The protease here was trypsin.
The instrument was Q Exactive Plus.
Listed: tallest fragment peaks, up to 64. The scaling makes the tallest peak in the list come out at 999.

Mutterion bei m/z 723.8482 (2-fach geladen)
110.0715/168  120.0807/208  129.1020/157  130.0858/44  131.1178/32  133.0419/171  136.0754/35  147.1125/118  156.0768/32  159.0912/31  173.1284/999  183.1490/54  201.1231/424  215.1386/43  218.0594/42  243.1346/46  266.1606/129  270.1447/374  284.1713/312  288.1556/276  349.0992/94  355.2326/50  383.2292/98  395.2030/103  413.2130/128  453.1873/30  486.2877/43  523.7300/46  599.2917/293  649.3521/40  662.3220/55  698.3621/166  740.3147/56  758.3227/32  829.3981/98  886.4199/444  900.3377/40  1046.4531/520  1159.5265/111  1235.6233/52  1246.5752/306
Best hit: SLSLC(cam)GMVWEHK
How sure: high
Other candidates: none close
Mods: carbamidomethylation on C5; Chemical formula: C63H99N17O18S2; Theoretical neutral mass: 1445.6795 Da; Share of listed intensity explained: 87%; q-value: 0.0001; Order taken from the database: S1-L2
Ion assignments: y1 147.1125 | y2 284.1713 | y3 413.2130 | y4 599.2917 | y5 698.3621 | y6 829.3981 | y7 886.4199 | y8 1046.4531 | y8^2+ 523.7300 | y9 1159.5265 | y10 1246.5752 | b2 201.1231 | b3 288.1556 | y1-H2O 129.1020 | y1-NH3 130.0858 | y2-H2O 266.1606 | y3-H2O 395.2030 | b3-H2O 270.1447 | b4-H2O 383.2292 | a2 173.1284 | C(cam)G internal 218.0594 | C(cam)GM internal 349.0992 | WEH internal 453.1873 | imm H 110.0715 | imm C(cam) 133.0419 | imm W 159.0912